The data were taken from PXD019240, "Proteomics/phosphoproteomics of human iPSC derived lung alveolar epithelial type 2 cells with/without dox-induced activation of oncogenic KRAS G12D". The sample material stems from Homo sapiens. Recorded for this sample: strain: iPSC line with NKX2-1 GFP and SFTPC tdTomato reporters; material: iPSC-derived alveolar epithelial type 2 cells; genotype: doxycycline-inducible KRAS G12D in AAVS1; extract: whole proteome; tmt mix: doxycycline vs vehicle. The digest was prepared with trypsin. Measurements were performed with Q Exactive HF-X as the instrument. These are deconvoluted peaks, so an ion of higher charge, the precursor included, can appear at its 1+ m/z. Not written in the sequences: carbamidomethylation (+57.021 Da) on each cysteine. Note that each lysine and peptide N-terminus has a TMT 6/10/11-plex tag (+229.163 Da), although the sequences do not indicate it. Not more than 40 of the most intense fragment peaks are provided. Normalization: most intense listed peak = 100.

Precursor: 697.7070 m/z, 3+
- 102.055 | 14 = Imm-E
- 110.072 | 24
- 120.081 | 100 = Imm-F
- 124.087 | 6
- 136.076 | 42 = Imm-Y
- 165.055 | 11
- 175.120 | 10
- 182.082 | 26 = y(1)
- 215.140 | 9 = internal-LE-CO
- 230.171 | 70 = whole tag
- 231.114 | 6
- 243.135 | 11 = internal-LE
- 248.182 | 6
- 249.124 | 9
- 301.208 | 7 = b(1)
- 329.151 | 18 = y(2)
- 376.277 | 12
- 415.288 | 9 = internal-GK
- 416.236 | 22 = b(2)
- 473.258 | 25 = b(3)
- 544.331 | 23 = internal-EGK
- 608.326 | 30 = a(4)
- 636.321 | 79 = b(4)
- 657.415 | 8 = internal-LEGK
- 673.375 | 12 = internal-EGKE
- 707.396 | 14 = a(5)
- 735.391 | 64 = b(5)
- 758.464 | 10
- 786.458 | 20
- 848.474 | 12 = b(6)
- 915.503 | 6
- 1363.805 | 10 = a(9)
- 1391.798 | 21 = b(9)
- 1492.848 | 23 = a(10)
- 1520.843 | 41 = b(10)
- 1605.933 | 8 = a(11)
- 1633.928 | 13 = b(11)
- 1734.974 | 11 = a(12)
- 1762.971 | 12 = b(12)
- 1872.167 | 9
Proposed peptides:
- ADGYVLEGKELEFY 99%
Elemental formula: C92[13C]8H149N17[15N]2O29 | Precursor mass error: +0.7 ppm | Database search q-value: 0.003 | Taxon: Homo sapiens | Precursor neutral mass: 2090.099 Da